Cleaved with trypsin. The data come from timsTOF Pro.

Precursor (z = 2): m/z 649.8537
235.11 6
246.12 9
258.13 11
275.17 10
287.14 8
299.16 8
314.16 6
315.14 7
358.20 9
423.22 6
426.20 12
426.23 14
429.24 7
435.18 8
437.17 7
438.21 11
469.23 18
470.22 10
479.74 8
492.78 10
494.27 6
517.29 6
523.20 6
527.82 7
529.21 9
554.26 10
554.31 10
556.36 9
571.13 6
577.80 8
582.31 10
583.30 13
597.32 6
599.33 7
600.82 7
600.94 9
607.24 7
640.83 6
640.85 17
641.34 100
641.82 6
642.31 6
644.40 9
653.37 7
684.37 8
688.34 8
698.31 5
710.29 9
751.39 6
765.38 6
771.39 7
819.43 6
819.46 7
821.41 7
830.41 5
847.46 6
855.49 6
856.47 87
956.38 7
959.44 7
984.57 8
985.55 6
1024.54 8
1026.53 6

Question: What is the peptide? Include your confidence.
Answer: QWKPIEELQK
Estimated confidence: 0.98

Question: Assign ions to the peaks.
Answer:
m/z 275.17: y_2
m/z 517.29: y_4
m/z 856.47: y_7
m/z 984.57: y_8
m/z 492.78: y_8(2+)
m/z 315.14: b_2
m/z 653.37: b_5
m/z 1024.54: b_8
m/z 426.20: b_3-NH3
m/z 765.38: b_6-NH3
m/z 287.14: a_2
m/z 640.85: prec-H2O(2+)
m/z 641.34: prec-NH3(2+)
m/z 469.23: internal PIEE
m/z 582.31: internal PIEEL

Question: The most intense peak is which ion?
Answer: m/z: 641.34 | Ion: prec-NH3(2+) | Description: the whole peptide after loss of ammonia

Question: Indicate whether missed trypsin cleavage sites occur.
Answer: Missed sites: 0.